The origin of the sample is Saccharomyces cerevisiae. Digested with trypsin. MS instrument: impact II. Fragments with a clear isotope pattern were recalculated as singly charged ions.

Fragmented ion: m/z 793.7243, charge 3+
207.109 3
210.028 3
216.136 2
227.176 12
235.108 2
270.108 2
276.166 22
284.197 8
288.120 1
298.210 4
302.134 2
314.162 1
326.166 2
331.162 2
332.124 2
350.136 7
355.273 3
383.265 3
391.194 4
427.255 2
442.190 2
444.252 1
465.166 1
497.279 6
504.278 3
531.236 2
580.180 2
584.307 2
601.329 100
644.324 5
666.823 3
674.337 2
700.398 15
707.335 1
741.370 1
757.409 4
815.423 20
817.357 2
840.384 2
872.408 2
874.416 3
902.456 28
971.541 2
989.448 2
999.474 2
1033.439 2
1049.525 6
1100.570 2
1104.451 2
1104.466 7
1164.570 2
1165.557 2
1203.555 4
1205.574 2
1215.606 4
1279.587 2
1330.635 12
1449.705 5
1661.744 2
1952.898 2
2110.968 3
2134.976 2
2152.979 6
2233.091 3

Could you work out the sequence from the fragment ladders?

The uncharged mass of the precursor at m/z 793.7243 (3+) is 2378.151 Da.

y series, read from the C-terminus, beginning at water plus a proton (19.018):
y2 276.166: +257.148 = a gap (could be E + K, or R + T, in either order)
y3 391.194: +115.028 = D
y4 504.278: +113.084 = L/I
y5 601.329: +97.051 = P
y6 700.398: +99.069 = V
y7 815.423: +115.025 = D
y8 902.456: +87.033 = S
y9 1049.525: +147.069 = F
y11 1279.587: +230.062 = tentatively D + D
y(n) 1952.898: +673.311 = a gap that this step does not resolve
y(n) 2152.979: +200.081 = a gap (could be A + E, in either order)
Gap from the last y ion to MH+: 226.18 = tentatively L/I + L/I

b series, read from the N-terminus, starting from a proton (1.007):
b2 227.176: +226.169 = tentatively L/I + L/I
b3 298.210: +71.034 = A
b4 427.255: +129.045 = E
b(n) 757.409: +330.154 = a gap that this step does not resolve
b(n) 971.541: +214.132 = a gap (could be L/I + T, in either order)
b(n) 1100.570: +129.029 = E
b(n) 1215.606: +115.036 = D
b(n) 1330.635: +115.029 = D

What the steps support is [226.169]AE[330.154][214.132]EDDFSDVPLD[257.148]; they leave the rest open. Any L could be I.

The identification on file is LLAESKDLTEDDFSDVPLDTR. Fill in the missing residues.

LL weighs 226.168, for the gap of 226.169.
SKD weighs 330.154, for the gap of 330.154.
LT weighs 214.132, for the gap of 214.132.
TR weighs 257.149, for the gap of 257.148.
Total: 2378.149 Da calculated, 2378.151 Da from the precursor.

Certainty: confident
Fragment ions: 216.14 [internal-SK], 227.18 [b2], 235.11 [internal-FS], 270.11 [internal-AES-H2O], 276.17 [y2], 288.12 [internal-AES], 298.21 [b3], 302.13 [internal-SDV], 331.16 [internal-SKD], 332.12 [internal-DFS-H2O], 350.14 [internal-DFS], 391.19 [y3], 427.26 [b4], 504.28 [y4], 584.31 [y5-NH3], 601.33 [y5], 700.40 [y6], 757.41 [b7], 815.42 [y7], 840.38 [b15++], 902.46 [y8], 971.54 [b9], 1049.53 [y9], 1100.57 [b10], 1215.61 [b11], 1279.59 [y11], 1330.64 [b12], 1661.74 [b15-H2O], 1952.90 [y17], 2134.98 [y19-H2O], 2152.98 [y19]